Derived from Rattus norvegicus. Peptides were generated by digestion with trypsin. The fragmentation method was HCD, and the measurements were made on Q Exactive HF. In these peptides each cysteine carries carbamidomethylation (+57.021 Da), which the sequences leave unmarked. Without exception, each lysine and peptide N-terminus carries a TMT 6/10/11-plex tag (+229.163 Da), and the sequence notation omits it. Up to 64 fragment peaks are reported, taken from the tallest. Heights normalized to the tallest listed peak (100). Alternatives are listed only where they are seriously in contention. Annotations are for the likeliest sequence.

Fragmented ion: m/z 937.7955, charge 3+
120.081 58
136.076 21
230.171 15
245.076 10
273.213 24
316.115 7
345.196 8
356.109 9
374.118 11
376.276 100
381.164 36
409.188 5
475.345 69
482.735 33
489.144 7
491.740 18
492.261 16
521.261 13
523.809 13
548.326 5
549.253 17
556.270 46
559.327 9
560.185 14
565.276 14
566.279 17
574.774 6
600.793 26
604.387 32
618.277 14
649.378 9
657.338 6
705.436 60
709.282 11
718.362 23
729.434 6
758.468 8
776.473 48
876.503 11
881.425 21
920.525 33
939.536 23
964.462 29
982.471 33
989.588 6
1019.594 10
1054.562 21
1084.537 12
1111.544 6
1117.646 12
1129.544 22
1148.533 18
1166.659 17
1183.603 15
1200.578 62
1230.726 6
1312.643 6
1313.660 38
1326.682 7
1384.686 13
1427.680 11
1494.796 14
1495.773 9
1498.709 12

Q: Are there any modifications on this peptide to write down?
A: No, none to report.

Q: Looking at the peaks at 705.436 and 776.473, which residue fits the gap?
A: A residue mass of 71.037, that of alanine (A), matches the observed gap of 71.037.

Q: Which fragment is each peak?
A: y1 376.276, y2 475.345, y3 604.387, y4 705.436, y5 776.473, y6 939.536, y7 1054.562, y8 1183.603, y9 1312.643, y10 1427.680, y11 1498.709, b1 345.196, b2 492.261, b4 718.362, b5 881.425, b6 982.471, b7 1129.544, b8 1200.578, b9 1313.660, b10 1384.686, y5-H2O 758.468, b6-H2O 964.462, int DE 245.076, int ADE 316.115, int DEE-H2O 356.109, int DEE 374.118, int DEED 489.144, imm F 120.081, imm Y 136.076, whole tag 230.171

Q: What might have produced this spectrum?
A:
- DFPEYTFAIADEEDYATEVK [99%]

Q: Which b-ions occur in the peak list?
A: b1, b2, b4, b5, b6, b7, b8, b9 and b10.

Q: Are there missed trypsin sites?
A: Missed cleavages: none.